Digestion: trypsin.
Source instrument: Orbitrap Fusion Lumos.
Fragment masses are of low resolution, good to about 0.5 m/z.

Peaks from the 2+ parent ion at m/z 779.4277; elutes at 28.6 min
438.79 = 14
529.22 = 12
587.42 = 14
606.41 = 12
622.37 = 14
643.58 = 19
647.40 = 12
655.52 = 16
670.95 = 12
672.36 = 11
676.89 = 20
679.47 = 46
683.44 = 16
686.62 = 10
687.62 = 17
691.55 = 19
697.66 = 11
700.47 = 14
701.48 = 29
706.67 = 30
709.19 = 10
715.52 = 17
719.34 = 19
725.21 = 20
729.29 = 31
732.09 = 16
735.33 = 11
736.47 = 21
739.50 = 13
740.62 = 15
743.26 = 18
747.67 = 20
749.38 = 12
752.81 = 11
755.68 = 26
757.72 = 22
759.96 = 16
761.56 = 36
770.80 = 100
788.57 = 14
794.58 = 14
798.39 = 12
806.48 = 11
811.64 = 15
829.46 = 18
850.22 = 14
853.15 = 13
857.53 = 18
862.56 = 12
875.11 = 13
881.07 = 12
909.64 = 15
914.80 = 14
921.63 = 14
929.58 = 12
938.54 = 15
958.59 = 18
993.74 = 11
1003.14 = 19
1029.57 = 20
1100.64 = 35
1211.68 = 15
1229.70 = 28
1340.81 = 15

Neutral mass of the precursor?
Take the m/z, subtract 1.00728, multiply what remains by 2, and you get 1556.841 Da.

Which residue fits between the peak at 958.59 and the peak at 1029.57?
It works out to 70.98, which fits alanine (A) (residue mass 71.04).

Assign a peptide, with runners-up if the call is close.
- SIKEAAEKPEKEAK, probability 0.99

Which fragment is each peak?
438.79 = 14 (?)
529.22 = 12 (b_5)
587.42 = 14 (?)
606.41 = 12 (?)
622.37 = 14 (?)
643.58 = 19 (?)
647.40 = 12 (?)
655.52 = 16 (?)
670.95 = 12 (?)
672.36 = 11 (?)
676.89 = 20 (?)
679.47 = 46 (y_12²⁺)
683.44 = 16 (y_6-H2O)
686.62 = 10 (?)
687.62 = 17 (?)
691.55 = 19 (?)
697.66 = 11 (?)
700.47 = 14 (?)
701.48 = 29 (y_6)
706.67 = 30 (?)
709.19 = 10 (?)
715.52 = 17 (?)
719.34 = 19 (?)
725.21 = 20 (?)
729.29 = 31 (b_7)
732.09 = 16 (?)
735.33 = 11 (?)
736.47 = 21 (?)
739.50 = 13 (?)
740.62 = 15 (?)
743.26 = 18 (?)
747.67 = 20 (?)
749.38 = 12 (?)
752.81 = 11 (?)
755.68 = 26 (?)
757.72 = 22 (?)
759.96 = 16 (?)
761.56 = 36 (?)
770.80 = 100 (parent-H2O²⁺)
788.57 = 14 (?)
794.58 = 14 (?)
798.39 = 12 (?)
806.48 = 11 (?)
811.64 = 15 (?)
829.46 = 18 (y_7)
850.22 = 14 (?)
853.15 = 13 (?)
857.53 = 18 (b_8)
862.56 = 12 (?)
875.11 = 13 (?)
881.07 = 12 (?)
909.64 = 15 (?)
914.80 = 14 (?)
921.63 = 14 (?)
929.58 = 12 (?)
938.54 = 15 (?)
958.59 = 18 (y_8)
993.74 = 11 (?)
1003.14 = 19 (?)
1029.57 = 20 (y_9)
1100.64 = 35 (y_10)
1211.68 = 15 (b_11)
1229.70 = 28 (y_11)
1340.81 = 15 (b_12)

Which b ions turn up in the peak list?
b5, b7, b8, b11 and b12.

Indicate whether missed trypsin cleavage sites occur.
2, after K3 and K11.

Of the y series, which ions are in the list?
y6, y7, y8, y9, y10, y11 and y12.